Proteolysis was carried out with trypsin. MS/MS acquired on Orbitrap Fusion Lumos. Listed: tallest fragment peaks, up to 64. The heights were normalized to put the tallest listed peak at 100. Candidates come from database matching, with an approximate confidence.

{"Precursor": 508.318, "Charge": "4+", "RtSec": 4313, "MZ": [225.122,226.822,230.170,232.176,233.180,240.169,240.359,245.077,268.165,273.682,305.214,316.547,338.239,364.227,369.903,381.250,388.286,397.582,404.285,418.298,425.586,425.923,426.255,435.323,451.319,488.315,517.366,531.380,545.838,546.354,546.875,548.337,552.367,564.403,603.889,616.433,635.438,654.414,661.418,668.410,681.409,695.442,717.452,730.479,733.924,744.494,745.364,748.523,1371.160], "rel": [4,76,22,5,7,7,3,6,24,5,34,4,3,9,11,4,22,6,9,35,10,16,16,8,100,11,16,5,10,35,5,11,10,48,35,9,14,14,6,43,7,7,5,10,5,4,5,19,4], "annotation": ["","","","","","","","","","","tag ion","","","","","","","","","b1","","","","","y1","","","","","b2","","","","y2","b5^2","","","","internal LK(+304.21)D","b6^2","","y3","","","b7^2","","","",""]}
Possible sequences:
1. (+304.21)-LQLK(+304.21)DEMLK(+304.21) (99%)
Chemical formula: C73[13C]21H163N15[15N]6O24S | Calculated mass: 2029.2427 Da | Explained intensity: 44% | Backbone bonds with an ion: 6 of 8 | Neutral mass: 2029.243 Da